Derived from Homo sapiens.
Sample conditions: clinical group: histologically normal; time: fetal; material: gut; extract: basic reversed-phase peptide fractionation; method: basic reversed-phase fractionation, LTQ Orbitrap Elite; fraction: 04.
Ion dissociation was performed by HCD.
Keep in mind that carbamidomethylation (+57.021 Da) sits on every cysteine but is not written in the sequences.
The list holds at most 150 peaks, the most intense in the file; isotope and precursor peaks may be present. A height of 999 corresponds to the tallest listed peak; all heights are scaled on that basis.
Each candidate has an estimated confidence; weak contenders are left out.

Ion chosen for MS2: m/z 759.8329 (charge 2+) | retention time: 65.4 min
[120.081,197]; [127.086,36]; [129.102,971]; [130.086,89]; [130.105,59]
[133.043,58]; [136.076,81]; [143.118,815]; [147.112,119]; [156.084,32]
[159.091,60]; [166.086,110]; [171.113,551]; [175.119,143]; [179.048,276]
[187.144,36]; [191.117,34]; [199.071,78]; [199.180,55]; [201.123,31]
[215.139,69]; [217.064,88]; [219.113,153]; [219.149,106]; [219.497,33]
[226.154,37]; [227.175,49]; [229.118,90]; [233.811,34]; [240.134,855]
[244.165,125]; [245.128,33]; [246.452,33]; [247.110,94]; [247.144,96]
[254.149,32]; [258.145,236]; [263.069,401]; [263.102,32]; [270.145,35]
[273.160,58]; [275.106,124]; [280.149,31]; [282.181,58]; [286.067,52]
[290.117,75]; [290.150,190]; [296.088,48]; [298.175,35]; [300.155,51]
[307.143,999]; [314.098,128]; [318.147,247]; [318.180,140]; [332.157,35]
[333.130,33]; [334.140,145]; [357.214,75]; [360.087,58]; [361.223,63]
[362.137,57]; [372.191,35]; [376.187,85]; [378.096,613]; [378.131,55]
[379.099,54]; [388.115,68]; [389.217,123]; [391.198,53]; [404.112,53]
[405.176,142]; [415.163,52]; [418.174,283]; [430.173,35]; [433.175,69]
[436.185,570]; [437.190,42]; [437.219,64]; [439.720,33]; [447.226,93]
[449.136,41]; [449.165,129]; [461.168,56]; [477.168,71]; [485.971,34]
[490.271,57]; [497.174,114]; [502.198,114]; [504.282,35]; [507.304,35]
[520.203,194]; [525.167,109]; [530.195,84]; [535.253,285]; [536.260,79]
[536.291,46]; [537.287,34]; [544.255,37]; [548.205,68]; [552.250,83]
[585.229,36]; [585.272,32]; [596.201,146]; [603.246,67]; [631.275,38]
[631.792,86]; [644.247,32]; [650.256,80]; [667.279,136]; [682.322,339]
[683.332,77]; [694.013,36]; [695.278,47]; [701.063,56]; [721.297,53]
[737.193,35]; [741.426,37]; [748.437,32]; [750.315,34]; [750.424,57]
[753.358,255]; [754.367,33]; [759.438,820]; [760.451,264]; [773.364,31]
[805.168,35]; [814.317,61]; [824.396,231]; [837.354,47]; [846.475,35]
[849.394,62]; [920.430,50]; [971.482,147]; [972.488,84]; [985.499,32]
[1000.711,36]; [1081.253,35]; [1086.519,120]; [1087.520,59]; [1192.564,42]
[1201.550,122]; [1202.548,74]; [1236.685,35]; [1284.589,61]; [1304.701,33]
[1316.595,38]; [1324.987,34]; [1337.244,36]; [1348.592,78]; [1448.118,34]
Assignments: imm F at 120.081 | imm C(cam) at 133.043 | a2 at 143.118 | b2 at 171.113 | y1 at 179.048 | b3-CH4SO at 254.149 | y2-NH3 at 290.117 | a3 at 290.150 | y2 at 307.143 | b3 at 318.147 | int AFV at 318.180 | int DFA at 334.140 | int VEK at 357.214 | int VM(ox)D at 362.137 | int FVE at 376.187 | int M(ox)DD at 378.096 | int DDF at 378.131 | int M(ox)DD 13C at 379.099 | int AAFV at 389.217 | int DFAA at 405.176 | b4-H2O at 415.163 | y3-H2O at 418.174 | b4 at 433.175 | y3 at 436.185 | y3 13C at 437.190 | int FAAF at 437.219 | int AFVE at 447.226 | int DDFA at 449.165 | int VM(ox)DD at 477.168 | int FVEK at 504.282 | a5 at 520.203 | int M(ox)DDF at 525.167 | b5-H2O at 530.195 | y4 at 535.253 | y4 13C at 536.260 | b5 at 548.205 | b6-CH4SO at 631.275 | y5 at 682.322 | y5 13C at 683.332 | y6 at 753.358 | y6 13C at 754.367 | y7 at 824.396
First choice: AVM(ox)DDFAAFVEKC (prob. 0.99)
Formula: C66H99N15O22S2
Calculated monoisotopic mass: 1517.6531 Da
Intensity explained: 45%
Source protein: Albumin (ALB, P02768)
Observed mass: 1517.651 Da
Order not fixed by the main ion series: A1-V2